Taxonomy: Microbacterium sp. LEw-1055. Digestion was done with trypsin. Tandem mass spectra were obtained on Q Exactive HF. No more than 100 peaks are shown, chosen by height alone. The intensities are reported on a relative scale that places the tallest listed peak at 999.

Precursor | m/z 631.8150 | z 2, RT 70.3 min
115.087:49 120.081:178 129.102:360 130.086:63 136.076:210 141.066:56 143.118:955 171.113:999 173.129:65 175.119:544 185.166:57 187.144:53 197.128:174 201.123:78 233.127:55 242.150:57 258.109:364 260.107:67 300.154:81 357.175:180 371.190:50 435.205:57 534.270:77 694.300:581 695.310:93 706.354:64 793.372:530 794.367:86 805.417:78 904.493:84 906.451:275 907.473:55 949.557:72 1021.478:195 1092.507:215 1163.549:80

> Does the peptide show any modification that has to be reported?
Yes. Present: carbamidomethylation on C7.

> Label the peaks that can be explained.
175.119 y1 +R, 435.205 y3 +ME, 534.270 y4 +V, 694.300 y5 +C[+57.0215], 793.372 y6 +V, 906.451 y7 +L, 1021.478 y8 +D, 1092.507 y9 +A, 1163.549 y10 +A, 171.113 b2 +VA, 242.150 b3 +A, 357.175 b4 +D, 143.118 a2, 258.109 int AAD, 260.107 int VC[+57.0215], 300.154 int ADL, 371.190 int AADL, 695.310 y5 13C

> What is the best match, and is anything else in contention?
VAADLVC[+57.0215]VMER, 99%